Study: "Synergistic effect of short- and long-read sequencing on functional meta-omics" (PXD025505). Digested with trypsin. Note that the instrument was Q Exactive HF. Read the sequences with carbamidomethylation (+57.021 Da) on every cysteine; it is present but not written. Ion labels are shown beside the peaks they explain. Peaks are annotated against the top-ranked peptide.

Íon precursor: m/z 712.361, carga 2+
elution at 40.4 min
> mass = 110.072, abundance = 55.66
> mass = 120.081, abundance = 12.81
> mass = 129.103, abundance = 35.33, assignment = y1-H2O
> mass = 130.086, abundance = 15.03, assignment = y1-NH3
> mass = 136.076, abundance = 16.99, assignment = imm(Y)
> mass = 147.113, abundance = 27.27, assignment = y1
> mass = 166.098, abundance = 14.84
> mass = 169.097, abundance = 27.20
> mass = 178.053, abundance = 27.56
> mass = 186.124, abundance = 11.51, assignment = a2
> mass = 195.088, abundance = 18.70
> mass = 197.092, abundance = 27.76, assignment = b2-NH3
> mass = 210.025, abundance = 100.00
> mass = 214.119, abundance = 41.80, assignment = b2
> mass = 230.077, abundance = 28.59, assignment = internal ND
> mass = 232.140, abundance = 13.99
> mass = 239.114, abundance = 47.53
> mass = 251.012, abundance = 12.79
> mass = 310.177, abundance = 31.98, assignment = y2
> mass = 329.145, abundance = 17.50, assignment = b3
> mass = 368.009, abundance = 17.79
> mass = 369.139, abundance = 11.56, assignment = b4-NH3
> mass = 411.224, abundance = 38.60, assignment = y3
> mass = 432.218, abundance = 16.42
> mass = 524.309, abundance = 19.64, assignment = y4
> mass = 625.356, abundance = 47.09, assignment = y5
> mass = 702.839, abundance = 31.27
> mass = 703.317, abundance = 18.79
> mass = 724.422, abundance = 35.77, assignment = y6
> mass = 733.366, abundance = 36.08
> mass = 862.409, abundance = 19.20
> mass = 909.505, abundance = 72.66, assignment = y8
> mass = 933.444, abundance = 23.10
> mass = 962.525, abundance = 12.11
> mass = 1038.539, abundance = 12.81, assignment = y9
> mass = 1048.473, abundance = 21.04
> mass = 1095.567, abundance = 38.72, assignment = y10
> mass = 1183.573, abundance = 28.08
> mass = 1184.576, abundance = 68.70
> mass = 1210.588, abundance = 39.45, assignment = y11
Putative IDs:
1) VNDGEGQVTLTYK (prob. 0.90)
PTMs: none
Molecular formula: C61H98N16O23
Backbone bonds with an ion: 10 of 12
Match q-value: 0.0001
Observed mass: 1422.707 Da